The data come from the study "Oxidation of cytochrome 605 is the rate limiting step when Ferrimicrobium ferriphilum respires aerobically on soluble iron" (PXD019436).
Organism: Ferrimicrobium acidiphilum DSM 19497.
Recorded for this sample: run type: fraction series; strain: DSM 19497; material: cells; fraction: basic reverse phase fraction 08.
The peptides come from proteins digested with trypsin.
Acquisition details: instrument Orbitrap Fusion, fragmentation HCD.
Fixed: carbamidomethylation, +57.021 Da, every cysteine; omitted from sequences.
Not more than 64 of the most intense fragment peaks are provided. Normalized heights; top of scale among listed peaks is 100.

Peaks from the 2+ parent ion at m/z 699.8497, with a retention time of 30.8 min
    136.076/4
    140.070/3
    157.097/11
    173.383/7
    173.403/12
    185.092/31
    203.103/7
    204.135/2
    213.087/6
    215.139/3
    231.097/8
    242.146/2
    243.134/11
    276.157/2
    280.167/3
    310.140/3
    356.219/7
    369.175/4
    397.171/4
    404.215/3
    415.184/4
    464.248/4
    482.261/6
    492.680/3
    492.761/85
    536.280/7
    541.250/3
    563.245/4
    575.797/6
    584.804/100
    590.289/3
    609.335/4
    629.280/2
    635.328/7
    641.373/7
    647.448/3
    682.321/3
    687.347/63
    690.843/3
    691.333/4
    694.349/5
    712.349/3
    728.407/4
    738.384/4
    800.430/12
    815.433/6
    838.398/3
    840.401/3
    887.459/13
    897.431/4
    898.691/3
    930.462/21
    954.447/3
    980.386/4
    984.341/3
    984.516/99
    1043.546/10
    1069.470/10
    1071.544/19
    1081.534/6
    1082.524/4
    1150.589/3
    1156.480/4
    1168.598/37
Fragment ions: y2 +EK = 276.157 | y3 +Q = 404.215 | y4 +W = 590.289 | y5 +P = 687.347 | y6 +L = 800.430 | y7 +S = 887.459 | y8 +P = 984.516 | y8^2 = 492.761 | y9 +S = 1071.544 | y9^2 = 536.280 | y10 +P = 1168.598 | y10^2 = 584.804 | y11^2 +T = 635.328 | b2 +ET = 231.097 | b4 +PS = 415.184 | b7 +PSL = 712.349 | y10-18 = 1150.589 | y10-18^2 = 575.797 | b2-18 = 213.087 | b3-18 = 310.140 | b4-18 = 397.171 | b7-18 = 694.349 | a2 = 203.103 | precursor-18^2 = 690.843 | precursor-17^2 = 691.333 | int PS-28 = 157.097 | int PS = 185.092 | int PSPS = 369.175 | int PSPSL = 482.261
Assignment: ETPSPSLPWQEK - secure
PTMs: none; Molecular formula: C63H95N15O21; Theoretical neutral mass: 1397.6827 Da; Precursor mass error: +1.5 ppm; Explained intensity: 76%; Cleavages seen: 10 of 11; Source protein: Molybdopterin synthase catalytic subunit 1 (moaE1, A0A0D8FUN6); Neutral mass: 1397.685 Da